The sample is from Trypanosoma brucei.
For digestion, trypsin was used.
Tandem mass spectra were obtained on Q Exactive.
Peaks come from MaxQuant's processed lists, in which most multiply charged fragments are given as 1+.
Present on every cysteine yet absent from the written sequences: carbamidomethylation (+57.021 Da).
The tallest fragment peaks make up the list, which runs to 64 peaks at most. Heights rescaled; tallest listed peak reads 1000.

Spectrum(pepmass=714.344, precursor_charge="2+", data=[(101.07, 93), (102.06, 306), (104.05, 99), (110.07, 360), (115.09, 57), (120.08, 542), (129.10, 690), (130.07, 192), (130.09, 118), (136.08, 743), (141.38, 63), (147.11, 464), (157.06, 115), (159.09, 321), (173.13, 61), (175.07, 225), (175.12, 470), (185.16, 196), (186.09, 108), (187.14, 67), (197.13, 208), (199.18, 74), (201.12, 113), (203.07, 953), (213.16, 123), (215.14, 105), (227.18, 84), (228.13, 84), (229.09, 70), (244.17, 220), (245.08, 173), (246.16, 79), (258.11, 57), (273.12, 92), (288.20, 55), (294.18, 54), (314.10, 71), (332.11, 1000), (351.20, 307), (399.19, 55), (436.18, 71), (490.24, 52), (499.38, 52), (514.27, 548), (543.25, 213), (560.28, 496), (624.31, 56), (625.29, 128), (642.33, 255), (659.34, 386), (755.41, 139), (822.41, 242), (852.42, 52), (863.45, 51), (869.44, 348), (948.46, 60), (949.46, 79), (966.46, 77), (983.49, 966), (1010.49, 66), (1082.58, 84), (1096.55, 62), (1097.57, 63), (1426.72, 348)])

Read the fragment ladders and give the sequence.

The neutral mass of the precursor (m/z 714.344, 2+) is 1426.673 Da.

y series, reading in from the C-terminus, initial value water plus a proton (19.018):
y1 147.11: +128.09 = K
y2 294.18: +147.07 = F
y3 351.20: +57.02 = G
y4 514.27: +163.07 = Y
y5 642.33: +128.06 = Q
y6 755.41: +113.08 = L/I
y7 869.44: +114.03 = N
y8 983.49: +114.05 = N
Last y ion to MH+: 444.19 = a gap, left open

b-ion ladder, read starting at the N-terminus, from a single proton (1.007):
b2 203.07: +202.06 = possibly A + M, or D + S
b3 332.11: +129.04 = E

Given the precursor mass, the b ion at 332.11 and the y ion at 983.49 break bonds that are 113.09 apart: L/I

Sequence with mass gaps: [202.06 Da]ELNNLQYGFK. L = Leu or Ile.

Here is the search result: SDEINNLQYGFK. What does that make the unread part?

202.06: SD, 202.059 by calculation
Calculated mass 1426.673 Da; observed 1426.673 Da.

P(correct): 99%
Peak assignments:
imm(Q)	101.07
imm(E)	102.06
imm(F)	120.08
y1-18	129.10
y1-17	130.09
imm(Y)	136.08
y1	147.11
a2	175.07
b2	203.07
internal-IN	228.13
internal-NN	229.09
internal-DE	245.08
y2	294.18
b3-18	314.10
b3	332.11
y3	351.20
y4	514.27
y5-17	625.29
y5	642.33
y6	755.41
y7-17	852.42
y7	869.44
y8-17	966.46
y8	983.49